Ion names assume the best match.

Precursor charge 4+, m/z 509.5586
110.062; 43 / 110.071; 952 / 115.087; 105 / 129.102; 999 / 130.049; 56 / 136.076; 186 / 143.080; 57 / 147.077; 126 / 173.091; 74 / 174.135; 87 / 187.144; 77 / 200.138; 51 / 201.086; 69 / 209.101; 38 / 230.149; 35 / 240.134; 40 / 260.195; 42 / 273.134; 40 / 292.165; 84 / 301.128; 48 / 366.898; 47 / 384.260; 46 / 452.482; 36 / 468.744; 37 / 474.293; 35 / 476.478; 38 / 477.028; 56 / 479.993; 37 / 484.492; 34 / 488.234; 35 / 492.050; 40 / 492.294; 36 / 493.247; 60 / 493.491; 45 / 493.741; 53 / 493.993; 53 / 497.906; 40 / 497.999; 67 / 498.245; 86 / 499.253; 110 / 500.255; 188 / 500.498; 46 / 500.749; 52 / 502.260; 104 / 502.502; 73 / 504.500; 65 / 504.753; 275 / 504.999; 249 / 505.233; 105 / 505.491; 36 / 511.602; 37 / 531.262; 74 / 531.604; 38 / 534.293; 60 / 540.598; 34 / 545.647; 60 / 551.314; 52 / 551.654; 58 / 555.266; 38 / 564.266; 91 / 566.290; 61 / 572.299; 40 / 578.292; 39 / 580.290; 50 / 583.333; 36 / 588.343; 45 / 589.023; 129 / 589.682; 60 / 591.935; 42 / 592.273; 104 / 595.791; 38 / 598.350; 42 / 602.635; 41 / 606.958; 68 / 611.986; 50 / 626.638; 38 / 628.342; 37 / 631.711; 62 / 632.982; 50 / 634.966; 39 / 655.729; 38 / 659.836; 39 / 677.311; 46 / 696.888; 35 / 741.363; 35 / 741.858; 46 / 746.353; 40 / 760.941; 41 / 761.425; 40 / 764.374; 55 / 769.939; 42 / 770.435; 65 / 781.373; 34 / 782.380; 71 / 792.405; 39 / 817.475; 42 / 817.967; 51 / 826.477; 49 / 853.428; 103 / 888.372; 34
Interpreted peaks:
m/z 260.195: y2 +KL
m/z 534.293: y9^2
m/z 598.350: y10^2 +K
m/z 769.939: y13^2 +NTK
m/z 826.477: y14^2 +I
m/z 551.314: y14^3
m/z 589.023: y15^3 +I
m/z 631.711: y16^3 +K
m/z 143.080: b2 +AA
m/z 384.260: b4 +KI
m/z 468.744: y8-18^2
m/z 760.941: y13-18^2
m/z 761.425: y13-17^2
m/z 817.475: y14-18^2
m/z 817.967: y14-17^2
m/z 115.087: a2
m/z 110.071: imm. H
m/z 551.654: y14^3 isotope
m/z 770.435: y13^2 isotope
Proposed sequence: AAKIINTKKLSARDHQKL (confidence 90%)
Chemical formula: C89H159N29O25
Monoisotopic mass: 2034.2062 Da
Error: -0.4 ppm
Intensity explained: 25%
Observed mass: 2034.205 Da
Residues whose order the peaks leave open: N6-K8, L10-Q16, K17-L18

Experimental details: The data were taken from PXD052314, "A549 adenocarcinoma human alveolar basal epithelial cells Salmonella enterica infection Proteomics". Organisms in this study: Escherichia coli and Homo sapiens. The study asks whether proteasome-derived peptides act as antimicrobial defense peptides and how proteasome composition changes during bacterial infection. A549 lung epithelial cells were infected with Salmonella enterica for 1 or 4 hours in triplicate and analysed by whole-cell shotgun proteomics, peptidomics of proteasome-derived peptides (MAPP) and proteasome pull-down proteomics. The sample: strain: A549; material: cells. The spectra come from peptides that were not subjected to protease digestion. MS instrument: Orbitrap Exploris 480 | fragmentation: HCD.